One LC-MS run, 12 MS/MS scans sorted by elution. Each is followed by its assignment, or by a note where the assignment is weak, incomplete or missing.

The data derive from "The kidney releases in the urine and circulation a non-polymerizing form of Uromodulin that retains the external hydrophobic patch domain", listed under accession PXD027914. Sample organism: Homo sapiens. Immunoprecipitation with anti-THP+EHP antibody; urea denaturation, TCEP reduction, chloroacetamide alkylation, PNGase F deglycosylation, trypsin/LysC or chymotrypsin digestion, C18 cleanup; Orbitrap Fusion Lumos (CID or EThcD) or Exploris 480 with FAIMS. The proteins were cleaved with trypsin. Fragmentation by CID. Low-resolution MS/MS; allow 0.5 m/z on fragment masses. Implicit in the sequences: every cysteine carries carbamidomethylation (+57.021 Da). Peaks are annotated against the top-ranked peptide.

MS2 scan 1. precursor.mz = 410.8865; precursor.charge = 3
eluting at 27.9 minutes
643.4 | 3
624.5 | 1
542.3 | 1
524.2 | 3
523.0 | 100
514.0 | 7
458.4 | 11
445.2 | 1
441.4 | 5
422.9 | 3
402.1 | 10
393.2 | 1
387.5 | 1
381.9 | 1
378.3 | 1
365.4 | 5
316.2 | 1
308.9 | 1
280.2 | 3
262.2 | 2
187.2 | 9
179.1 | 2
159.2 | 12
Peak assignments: 365.4 y6++, 458.4 y8++ +GE, 187.2 b4++
Sequences that fit:
- IDSGELDIGRR - 45%

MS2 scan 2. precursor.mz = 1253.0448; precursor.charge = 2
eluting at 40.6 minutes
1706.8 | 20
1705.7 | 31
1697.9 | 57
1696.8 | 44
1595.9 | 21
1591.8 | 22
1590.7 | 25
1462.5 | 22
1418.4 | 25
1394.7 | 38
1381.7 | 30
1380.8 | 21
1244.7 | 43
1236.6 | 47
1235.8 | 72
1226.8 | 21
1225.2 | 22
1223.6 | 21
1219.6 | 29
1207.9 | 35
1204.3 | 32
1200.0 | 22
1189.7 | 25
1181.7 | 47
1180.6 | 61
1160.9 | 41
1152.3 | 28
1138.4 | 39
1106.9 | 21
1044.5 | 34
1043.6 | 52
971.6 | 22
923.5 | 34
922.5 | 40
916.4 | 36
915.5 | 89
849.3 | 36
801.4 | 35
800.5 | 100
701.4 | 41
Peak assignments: 701.4 y5, 800.5 y6 +V, 915.5 y7 +D, 1043.6 y8 +K, 1180.6 y9 +H, 1380.8 y11 +EA, 1595.9 y13 +SQ, 1696.8 y14 +T, 1462.5 b13, 1590.7 b14 +K, 1705.7 b15 +D, 801.4 y6 isotope, 916.4 y7 isotope, 1044.5 y8 isotope, 1181.7 y9 isotope, 1591.8 b14 isotope, 1697.9 y14 isotope, 1706.8 b15 isotope
Sequences that fit:
- NACCSTN(deam)TSQEAHKDVSYLYR - 70%
- N(deam)ACCSTNTSQEAHKDVSYLYR - 10%
Positional isomers that this scan does not fully resolve.

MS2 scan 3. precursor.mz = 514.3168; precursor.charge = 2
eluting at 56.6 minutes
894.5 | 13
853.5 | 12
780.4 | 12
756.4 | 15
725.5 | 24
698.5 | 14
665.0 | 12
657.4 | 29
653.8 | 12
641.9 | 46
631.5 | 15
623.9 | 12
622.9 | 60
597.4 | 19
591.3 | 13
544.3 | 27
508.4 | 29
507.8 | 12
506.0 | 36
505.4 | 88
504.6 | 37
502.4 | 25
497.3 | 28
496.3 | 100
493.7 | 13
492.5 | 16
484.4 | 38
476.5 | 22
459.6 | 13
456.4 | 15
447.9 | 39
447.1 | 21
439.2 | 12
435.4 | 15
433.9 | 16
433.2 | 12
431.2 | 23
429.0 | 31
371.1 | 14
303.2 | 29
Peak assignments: 303.2 y3 +GAR, 431.2 y4 +Q, 544.3 y5 +L, 657.4 y6 +L, 756.4 y7 +V, 435.4 y8++ +L, 371.1 b4, 484.4 b5 +L, 597.4 b6 +L, 725.5 b7 +Q, 853.5 b9 +GA, 505.4 p-H2O++
Sequences that fit:
- GTLVLLQGAR - 99%

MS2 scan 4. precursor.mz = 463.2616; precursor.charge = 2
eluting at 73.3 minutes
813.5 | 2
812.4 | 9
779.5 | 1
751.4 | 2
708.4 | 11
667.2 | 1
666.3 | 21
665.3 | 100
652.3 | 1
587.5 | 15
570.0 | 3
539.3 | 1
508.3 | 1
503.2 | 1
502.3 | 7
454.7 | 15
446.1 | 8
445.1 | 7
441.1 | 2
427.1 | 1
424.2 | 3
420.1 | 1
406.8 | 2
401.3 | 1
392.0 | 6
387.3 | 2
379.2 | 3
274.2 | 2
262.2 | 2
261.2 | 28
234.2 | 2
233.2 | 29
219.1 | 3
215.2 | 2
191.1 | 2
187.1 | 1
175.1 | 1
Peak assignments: 175.1 y1 +R, 274.2 y2 +V, 387.3 y3 +L, 502.3 y4 +D, 665.3 y5 +Y, 812.4 y6 +F, 261.2 b2 +IF, 424.2 b3 +Y, 652.3 b5 +DL, 751.4 b6 +V, 233.2 a2, 503.2 y4 isotope, 666.3 y5 isotope, 813.5 y6 isotope
Sequences that fit:
- IFYDLVR - 99%

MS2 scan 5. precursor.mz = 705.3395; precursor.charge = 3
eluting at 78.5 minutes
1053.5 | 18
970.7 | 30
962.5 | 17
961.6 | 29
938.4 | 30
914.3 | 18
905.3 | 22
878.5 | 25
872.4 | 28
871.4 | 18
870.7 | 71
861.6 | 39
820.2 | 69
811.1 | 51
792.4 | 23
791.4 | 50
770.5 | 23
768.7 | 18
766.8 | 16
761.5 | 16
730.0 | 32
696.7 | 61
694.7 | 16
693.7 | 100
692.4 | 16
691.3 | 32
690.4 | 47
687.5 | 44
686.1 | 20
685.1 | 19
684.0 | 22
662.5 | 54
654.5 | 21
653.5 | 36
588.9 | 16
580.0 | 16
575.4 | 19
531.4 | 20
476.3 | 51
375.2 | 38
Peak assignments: 375.2 y3 +SLR, 476.3 y4 +T, 575.4 y5 +V, 690.4 y6 +N(deam), 791.4 y7 +T, 938.4 y8 +F, 1053.5 y9 +D, 531.4 b10++, 588.9 b11++ +D, 662.5 b12++ +F, 770.5 b14++ +TN(deam), 820.2 b15++ +V, 870.7 b16++ +T, 914.3 b17++ +S, 970.7 b18++ +L, 580.0 b11-H2O++, 653.5 b12-H2O++, 761.5 b14-H2O++, 961.6 b18-H2O++, 792.4 y7 isotope
Sequences that fit:
- HLYTTTGGETDFTN(deam)VTSLR - 99%

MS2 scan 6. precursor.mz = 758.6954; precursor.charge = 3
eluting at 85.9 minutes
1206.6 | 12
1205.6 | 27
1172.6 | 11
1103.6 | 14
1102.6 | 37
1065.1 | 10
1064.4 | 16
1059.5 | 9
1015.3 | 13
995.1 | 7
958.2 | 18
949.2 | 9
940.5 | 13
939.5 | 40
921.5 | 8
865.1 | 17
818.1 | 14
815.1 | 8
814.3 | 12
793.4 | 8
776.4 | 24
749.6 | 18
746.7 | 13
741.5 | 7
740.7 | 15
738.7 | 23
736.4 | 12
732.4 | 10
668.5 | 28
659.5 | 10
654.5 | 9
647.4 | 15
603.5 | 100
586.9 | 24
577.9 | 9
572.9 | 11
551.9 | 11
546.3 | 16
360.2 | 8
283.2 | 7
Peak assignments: 360.2 y3 +NVK, 546.3 y4 +W, 647.4 y5 +T, 776.4 y6 +E, 939.5 y7 +Y, 1102.6 y8 +Y, 551.9 y8++, 995.1 y16++, 1059.5 b9, 1172.6 b10 +I, 586.9 b10++, 668.5 b11++ +Y, 814.3 b13++ +YE, 865.1 b14++ +T, 958.2 b15++ +W, 1015.3 b16++ +N, 1064.4 b17++ +V, 921.5 y7-H2O, 577.9 b10-H2O++, 659.5 b11-H2O++, 940.5 y7 isotope, 1103.6 y8 isotope
Sequences that fit:
- WVKQDN(deam)ETGIYYETWNVK - 65%
- WVKQ(deam)DNETGIYYETWNVK - 30%
Positional isomers that this scan does not fully resolve.

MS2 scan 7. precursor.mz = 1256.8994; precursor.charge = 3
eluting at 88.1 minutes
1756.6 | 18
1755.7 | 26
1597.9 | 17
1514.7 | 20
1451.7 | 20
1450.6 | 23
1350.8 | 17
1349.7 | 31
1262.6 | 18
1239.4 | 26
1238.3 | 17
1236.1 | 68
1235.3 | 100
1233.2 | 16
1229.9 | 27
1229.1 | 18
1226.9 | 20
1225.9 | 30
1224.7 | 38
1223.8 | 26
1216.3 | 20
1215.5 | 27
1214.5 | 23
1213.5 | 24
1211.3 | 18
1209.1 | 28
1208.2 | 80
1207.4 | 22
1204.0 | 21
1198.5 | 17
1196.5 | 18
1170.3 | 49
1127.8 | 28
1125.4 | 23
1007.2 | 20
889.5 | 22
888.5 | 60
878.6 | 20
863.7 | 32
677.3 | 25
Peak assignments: 677.3 y6, 888.5 y8 +PN, 1262.6 y11 +PNY, 1349.7 y12 +S, 1450.6 y13 +T, 1597.9 y14 +F, 1127.8 y21++, 1213.5 y23++ +GD, 1125.4 b9, 1514.7 b13, 1233.2 y24-H2O++, 878.6 b15++ or y16++, 1007.2 y19++ or b18++, 1755.7 y16 or b15, 889.5 y8 isotope, 1350.8 y12 isotope, 1451.7 y13 isotope
Sequences that fit:
- LRFESSM(ox)EECGGDLQGSIGTFTSPNYPNPNPHGR as its M+1 isotope - 90%

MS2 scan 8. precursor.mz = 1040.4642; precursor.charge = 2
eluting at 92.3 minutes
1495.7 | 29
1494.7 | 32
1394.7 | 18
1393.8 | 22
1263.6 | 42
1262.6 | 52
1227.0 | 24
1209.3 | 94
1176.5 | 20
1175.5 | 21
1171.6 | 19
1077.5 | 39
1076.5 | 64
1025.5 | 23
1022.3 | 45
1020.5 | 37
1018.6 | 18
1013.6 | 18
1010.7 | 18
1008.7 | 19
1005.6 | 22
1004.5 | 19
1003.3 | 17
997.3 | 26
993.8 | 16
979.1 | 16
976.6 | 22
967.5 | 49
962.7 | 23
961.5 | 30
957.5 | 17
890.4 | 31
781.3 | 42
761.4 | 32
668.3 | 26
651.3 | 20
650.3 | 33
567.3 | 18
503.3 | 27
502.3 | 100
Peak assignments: 502.3 y4, 761.4 y6 +CV, 890.4 y7 +E, 961.5 y8 +A, 1076.5 y9 +D, 1175.5 y10 +V, 1262.6 y11 +S, 1393.8 y12 +M, 1494.7 y13 +T, 1003.3 b10, 567.3 b6-H2O, 668.3 b7-H2O, 503.3 y4 isotope, 1077.5 y9 isotope, 1263.6 y11 isotope, 1394.7 y12 isotope, 1495.7 y13 isotope
Sequences that fit:
- EPGSN(deam)VTMSVDAECVPMVR as its M+1 isotope - 90%

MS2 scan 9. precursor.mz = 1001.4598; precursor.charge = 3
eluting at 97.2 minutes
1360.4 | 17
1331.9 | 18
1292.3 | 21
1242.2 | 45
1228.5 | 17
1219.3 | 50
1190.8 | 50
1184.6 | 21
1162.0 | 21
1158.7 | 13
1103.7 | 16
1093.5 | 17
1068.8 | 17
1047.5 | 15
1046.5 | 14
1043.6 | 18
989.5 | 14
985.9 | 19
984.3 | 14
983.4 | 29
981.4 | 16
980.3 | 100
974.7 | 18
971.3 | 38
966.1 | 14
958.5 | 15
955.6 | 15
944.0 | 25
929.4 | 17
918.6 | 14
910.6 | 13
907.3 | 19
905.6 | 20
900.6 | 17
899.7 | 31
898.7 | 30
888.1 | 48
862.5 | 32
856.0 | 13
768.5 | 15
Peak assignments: 888.1 y15++, 980.3 y17++ +QG, 1190.8 y21++, 1219.3 y22++ +G, 856.0 y23+++ +Q, 1331.9 y24++ +P, 1360.4 y25++ +G, 1043.6 b11, 1228.5 b13 +QG, 862.5 b18++, 1184.6 b23++, 1242.2 b24++ +D
Sequences that fit:
- GPEGPQGP(ox)P(ox)GHQGP(ox)P(ox)GPDECEILDIIM(ox)K - 20%
- GPEGPQGP(ox)P(ox)GHQGPP(ox)GP(ox)DECEILDIIM(ox)K - 15%
Positional isomers that this scan does not fully resolve.

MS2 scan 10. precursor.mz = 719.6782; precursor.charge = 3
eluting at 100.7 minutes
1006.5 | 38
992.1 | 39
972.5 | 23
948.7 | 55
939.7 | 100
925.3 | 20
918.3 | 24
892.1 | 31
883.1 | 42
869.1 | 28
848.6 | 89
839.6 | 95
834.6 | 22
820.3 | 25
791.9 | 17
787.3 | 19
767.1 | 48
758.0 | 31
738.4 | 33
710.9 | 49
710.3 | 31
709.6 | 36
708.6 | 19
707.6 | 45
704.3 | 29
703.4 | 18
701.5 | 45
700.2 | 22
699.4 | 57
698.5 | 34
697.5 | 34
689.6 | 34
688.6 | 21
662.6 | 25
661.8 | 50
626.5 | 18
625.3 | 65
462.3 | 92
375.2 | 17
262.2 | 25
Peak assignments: 262.2 y2 +SR, 375.2 y3 +I, 462.3 y4 +S, 625.3 y5 +Y, 738.4 y6 +L, 972.5 y8 +SM(ox), 710.3 b12++, 767.1 b13++ +L, 848.6 b14++ +Y, 892.1 b15++ +S, 948.7 b16++ +I, 992.1 b17++ +S, 699.4 b6-H2O, 626.5 y5 isotope, 700.2 b6-H2O isotope
Sequences that fit:
- HSN(deam)YTLPLEESM(ox)LYSISR - 75%

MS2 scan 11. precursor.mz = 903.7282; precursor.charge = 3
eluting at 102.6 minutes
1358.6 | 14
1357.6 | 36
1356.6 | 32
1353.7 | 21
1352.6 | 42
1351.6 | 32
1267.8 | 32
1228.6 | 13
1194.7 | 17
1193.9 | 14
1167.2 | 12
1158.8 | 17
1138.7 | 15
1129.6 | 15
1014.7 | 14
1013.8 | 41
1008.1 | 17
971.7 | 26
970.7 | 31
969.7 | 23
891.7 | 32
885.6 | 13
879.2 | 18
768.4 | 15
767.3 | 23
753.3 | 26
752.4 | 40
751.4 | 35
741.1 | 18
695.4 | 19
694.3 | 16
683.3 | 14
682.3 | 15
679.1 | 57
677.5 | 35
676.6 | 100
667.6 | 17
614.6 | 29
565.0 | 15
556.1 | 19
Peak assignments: 682.3 y5, 1352.6 y11, 676.6 y11++, 1129.6 b9, 1228.6 b10 +V, 1357.6 b11 +E, 679.1 b11++, 1158.8 b19++, 1194.7 b20++ +A, 1267.8 b21++ +F, 1353.7 y11 isotope, 1358.6 b11 isotope
Sequences that fit:
- HQ(deam)PQEFPTYVEPTN(deam)DEICEAFR - 40%
- HQPQ(deam)EFPTYVEPTN(deam)DEICEAFR - 35%
Positional isomers that this scan does not fully resolve.

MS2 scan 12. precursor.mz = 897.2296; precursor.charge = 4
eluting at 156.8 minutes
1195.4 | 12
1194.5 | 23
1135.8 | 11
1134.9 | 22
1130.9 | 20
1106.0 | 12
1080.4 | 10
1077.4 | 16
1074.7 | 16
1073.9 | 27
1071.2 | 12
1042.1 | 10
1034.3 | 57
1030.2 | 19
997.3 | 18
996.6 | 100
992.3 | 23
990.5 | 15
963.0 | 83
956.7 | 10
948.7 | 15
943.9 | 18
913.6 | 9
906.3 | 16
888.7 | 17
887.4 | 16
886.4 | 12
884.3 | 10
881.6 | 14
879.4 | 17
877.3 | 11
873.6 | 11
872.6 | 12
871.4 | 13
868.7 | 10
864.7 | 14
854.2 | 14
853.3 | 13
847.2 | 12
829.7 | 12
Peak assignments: 948.7 y16++, 992.3 y17++ +S, 1073.9 y18++ +Y, 1194.5 y20++ +QL, 996.6 y27+++, 1034.3 y28+++ +L, 871.4 b9, 881.6 b18++, 963.0 b19++ +Y
Sequences that fit:
- IASSQLTGLGTAVQLYSAYEENN(deam)RTFLLAAVKR - 30%
- IASSQLTGLGTAVQLYSAYEEN(deam)NRTFLLAAVKR - 25%
- IASSQLTGLGTAVQLYSAYEENNR(cit)TFLLAAVKR - 15%
Positional isomers that this scan does not fully resolve.